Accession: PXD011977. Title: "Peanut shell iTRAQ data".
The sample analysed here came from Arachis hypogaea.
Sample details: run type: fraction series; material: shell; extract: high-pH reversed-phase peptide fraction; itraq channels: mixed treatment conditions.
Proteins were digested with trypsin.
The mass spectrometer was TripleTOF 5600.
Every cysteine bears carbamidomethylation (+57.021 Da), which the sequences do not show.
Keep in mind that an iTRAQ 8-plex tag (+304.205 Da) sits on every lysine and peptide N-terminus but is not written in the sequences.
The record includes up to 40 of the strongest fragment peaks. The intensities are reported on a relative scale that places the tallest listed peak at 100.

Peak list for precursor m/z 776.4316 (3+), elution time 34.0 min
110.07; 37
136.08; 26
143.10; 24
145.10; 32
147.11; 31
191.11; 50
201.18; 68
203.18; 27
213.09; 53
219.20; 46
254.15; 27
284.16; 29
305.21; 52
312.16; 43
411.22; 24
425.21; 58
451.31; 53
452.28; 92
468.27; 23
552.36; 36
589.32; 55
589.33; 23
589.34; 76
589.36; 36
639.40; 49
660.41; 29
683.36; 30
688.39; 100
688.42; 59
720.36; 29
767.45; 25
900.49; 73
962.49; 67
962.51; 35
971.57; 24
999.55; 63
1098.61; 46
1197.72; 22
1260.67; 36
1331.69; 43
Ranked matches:
1. FHVPDVVVSEFQSTK (0.99)
PTMs: only the fixed ones | Chemical formula: C93[13C]14H167N25[15N]2O30 | Precursor error: -2.3 ppm | Intensity explained: 41% | Bonds covered: 10 of 14 | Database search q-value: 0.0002 | Residues whose order the peaks leave open: V3-D5, S9-F11
Fragment assignments:
451.31,y1
552.36,y2
639.40,y3
767.45,y4
452.28,b1
589.34,b2
900.49,b5
999.55,b6
1098.61,b7
1197.72,b8
660.41,a3
312.16,internal VPD
411.22,internal VPDV
110.07,imm H
305.21,cleaved tag